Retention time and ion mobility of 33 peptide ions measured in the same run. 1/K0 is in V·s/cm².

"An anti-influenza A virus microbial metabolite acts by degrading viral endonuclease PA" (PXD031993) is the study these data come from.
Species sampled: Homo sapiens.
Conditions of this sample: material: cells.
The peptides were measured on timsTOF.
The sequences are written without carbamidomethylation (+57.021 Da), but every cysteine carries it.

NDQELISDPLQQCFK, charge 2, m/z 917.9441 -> 1/K0 1.134, RT 57.9 min
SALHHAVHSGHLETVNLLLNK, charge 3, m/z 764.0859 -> 1/K0 0.992, RT 29.8 min
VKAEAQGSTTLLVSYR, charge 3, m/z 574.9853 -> 1/K0 0.877, RT 32.9 min
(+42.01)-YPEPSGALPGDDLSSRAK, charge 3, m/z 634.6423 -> 1/K0 0.926, RT 42.6 min
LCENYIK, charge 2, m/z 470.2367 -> 1/K0 0.842, RT 19.4 min
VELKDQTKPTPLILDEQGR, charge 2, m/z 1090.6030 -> 1/K0 1.247, RT 35.4 min
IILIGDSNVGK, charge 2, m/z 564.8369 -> 1/K0 0.914, RT 49.1 min
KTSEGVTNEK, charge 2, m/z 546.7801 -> 1/K0 0.878, RT 1.5 min
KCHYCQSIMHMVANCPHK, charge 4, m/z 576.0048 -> 1/K0 0.835, RT 20.2 min
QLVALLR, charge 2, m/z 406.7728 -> 1/K0 0.785, RT 45.1 min
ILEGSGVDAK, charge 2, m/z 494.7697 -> 1/K0 0.854, RT 14.6 min
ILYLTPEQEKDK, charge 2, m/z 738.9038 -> 1/K0 1.043, RT 29.6 min
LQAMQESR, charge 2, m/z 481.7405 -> 1/K0 0.835, RT 11.9 min
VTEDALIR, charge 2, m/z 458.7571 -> 1/K0 0.812, RT 24.1 min
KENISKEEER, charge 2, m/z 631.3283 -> 1/K0 0.945, RT 5.4 min
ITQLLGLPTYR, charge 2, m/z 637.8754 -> 1/K0 0.963, RT 59.3 min
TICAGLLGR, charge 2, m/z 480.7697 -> 1/K0 0.841, RT 33.0 min
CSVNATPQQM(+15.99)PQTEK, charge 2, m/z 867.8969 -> 1/K0 1.068, RT 9.3 min
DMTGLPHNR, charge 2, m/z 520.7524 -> 1/K0 0.877, RT 12.9 min
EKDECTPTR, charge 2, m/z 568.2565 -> 1/K0 0.861, RT 6.5 min
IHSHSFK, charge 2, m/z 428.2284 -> 1/K0 0.787, RT 4.4 min
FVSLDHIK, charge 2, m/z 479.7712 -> 1/K0 0.853, RT 28.0 min
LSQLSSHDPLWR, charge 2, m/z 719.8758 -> 1/K0 1.041, RT 37.0 min
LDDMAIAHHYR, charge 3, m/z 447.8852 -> 1/K0 0.771, RT 18.4 min
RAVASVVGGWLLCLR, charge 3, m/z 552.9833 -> 1/K0 0.819, RT 74.4 min
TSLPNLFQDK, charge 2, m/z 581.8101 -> 1/K0 0.910, RT 52.2 min
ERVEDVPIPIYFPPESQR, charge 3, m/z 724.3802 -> 1/K0 0.883, RT 67.7 min
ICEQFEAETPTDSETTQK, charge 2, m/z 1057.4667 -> 1/K0 1.197, RT 28.3 min
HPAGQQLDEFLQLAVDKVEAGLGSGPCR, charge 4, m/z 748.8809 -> 1/K0 0.965, RT 85.9 min
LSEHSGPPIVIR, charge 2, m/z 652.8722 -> 1/K0 0.982, RT 28.4 min
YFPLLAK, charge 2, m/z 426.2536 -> 1/K0 0.826, RT 51.8 min
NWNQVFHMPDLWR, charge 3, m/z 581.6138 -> 1/K0 0.830, RT 76.8 min
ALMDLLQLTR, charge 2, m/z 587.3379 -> 1/K0 0.914, RT 77.6 min